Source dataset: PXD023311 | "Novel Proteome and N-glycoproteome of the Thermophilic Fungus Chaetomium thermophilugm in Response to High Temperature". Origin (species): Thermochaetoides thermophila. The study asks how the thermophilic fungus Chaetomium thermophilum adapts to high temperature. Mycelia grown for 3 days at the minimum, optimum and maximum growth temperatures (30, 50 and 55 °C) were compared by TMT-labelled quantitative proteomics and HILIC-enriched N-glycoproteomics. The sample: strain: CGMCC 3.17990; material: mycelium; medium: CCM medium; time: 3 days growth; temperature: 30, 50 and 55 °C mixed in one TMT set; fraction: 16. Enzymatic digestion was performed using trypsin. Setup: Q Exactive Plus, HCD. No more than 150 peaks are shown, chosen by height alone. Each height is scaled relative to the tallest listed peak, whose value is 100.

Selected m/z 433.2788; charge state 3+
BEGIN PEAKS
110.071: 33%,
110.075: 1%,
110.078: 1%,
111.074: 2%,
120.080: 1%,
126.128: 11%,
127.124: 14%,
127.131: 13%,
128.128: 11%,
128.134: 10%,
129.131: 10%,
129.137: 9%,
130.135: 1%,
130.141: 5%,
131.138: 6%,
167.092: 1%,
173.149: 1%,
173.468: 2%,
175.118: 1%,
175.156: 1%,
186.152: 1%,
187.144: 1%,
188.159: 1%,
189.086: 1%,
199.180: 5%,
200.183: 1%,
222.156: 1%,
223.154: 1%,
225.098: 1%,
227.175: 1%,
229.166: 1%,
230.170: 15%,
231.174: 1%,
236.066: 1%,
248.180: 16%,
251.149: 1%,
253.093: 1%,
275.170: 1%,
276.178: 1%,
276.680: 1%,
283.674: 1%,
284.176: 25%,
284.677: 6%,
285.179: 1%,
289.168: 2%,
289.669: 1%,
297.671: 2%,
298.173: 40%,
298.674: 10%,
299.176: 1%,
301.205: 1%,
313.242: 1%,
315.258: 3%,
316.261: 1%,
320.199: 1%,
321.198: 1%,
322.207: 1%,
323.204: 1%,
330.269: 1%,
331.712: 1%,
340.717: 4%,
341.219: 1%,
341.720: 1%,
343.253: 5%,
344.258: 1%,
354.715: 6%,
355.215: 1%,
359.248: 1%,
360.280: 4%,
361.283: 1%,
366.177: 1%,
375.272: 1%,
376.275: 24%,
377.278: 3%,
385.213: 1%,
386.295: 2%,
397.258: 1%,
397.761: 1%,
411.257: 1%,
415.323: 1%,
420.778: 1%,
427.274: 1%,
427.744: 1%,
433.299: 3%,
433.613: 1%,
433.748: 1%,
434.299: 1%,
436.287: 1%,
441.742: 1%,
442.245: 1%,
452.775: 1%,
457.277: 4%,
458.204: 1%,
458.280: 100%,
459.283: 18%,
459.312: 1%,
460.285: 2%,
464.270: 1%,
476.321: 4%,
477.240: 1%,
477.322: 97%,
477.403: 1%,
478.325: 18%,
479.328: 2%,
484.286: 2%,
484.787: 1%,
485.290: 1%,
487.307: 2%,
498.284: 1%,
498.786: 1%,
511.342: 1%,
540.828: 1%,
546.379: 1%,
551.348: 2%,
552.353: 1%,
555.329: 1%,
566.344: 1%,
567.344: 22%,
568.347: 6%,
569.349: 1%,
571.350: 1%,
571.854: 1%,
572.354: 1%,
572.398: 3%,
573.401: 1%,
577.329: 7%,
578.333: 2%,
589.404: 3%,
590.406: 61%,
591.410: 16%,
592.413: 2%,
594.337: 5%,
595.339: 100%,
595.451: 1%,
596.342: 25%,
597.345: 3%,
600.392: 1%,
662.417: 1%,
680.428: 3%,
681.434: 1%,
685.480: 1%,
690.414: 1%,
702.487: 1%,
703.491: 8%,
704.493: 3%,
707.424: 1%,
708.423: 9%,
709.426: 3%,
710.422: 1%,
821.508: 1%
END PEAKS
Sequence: (tmt)-IDHLITK(tmt)
Chance of being right: 99%
PTMs: a TMT 6/10/11-plex tag on the N-terminus and a TMT 6/10/11-plex tag on K7
Molecular formula: C54[13C]8H106N12[15N]2O15
Error: -2.0 ppm
Share of listed intensity explained: 85%
Cleavages seen: 6 of 6
Protein: 26S proteasome regulatory subunit rpn5-like protein (CTHT_0014020, G0S1L4)
Protein's organism: Chaetomium thermophilum
Stretches of unproven order: none
Peak identities: 110.071 H immonium, 111.074 H immonium isotope, 126.128 reporter, 127.124 reporter, 127.131 reporter, 128.128 reporter, 128.134 reporter, 129.131 reporter, 129.137 reporter, 130.135 reporter, 130.141 reporter, 131.138 reporter, 199.180 internal-LI-CO, 200.183 internal-LI-CO isotope, 223.154 internal-HL-CO, 225.098 internal-DH-CO, 227.175 internal-LI, 230.170 whole tag, 231.174 whole tag isotope, 251.149 internal-HL, 253.093 internal-DH, 289.168 b3-H2O++, 289.669 b3-H2O++ isotope, 298.173 b3++, 298.674 b3++ isotope, 299.176 b3++ 2nd isotope, 315.258 a1+, 316.261 a1+ isotope, 343.253 b1+, 344.258 b1+ isotope, 354.715 b4++, 355.215 b4++ isotope, 359.248 y1-NH3+, 366.177 internal-DHL, 376.275 y1+, 377.278 y1+ isotope, 411.257 b5++, 420.778 y5++, 427.274 precursor-H2O+++, 452.775 b6-H2O++, 458.280 b2+, 459.283 b2+ isotope, 459.312 y2-H2O+, 460.285 b2+ 2nd isotope, 477.322 y2+, 478.325 y2+ isotope, 479.328 y2+ 2nd isotope, 567.344 a3+, 568.347 a3+ isotope, 569.349 a3+ 2nd isotope, 572.398 y3-H2O+, 573.401 y3-H2O+ isotope, 577.329 b3-H2O+, 578.333 b3-H2O+ isotope, 590.406 y3+, 591.410 y3+ isotope, 592.413 y3+ 2nd isotope, 595.339 b3+, 596.342 b3+ isotope, 597.345 b3+ 2nd isotope, 680.428 a4+, 681.434 a4+ isotope, 685.480 y4-H2O+, 690.414 b4-H2O+, 703.491 y4+, 704.493 y4+ isotope, 708.423 b4+, 709.426 b4+ isotope, 821.508 b5+